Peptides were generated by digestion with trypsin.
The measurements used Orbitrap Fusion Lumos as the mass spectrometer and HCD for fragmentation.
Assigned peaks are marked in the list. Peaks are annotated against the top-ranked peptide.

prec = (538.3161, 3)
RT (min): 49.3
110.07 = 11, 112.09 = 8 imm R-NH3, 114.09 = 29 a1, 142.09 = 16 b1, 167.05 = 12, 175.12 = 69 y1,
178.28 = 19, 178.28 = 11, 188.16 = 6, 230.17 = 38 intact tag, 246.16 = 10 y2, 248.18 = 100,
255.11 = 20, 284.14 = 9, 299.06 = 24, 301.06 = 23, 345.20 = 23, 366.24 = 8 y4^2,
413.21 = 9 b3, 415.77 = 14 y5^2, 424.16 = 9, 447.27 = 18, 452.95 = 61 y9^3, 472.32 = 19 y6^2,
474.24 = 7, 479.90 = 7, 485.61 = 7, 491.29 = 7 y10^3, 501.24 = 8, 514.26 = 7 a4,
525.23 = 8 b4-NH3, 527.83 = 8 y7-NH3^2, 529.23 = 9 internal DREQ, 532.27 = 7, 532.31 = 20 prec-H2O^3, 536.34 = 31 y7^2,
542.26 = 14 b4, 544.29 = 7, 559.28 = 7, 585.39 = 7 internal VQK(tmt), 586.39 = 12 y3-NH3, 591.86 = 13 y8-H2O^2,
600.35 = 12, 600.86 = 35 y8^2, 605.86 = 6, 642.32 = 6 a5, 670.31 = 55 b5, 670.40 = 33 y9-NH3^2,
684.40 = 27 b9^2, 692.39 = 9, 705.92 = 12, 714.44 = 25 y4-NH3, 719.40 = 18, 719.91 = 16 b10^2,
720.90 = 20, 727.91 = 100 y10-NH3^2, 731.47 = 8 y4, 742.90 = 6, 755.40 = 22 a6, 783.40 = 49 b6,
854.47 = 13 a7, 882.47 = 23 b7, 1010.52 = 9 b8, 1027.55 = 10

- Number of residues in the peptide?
  11 residues.

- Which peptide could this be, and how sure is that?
  (ac)-VDREQLVQK(tmt)AR
Assignment confidence: 99%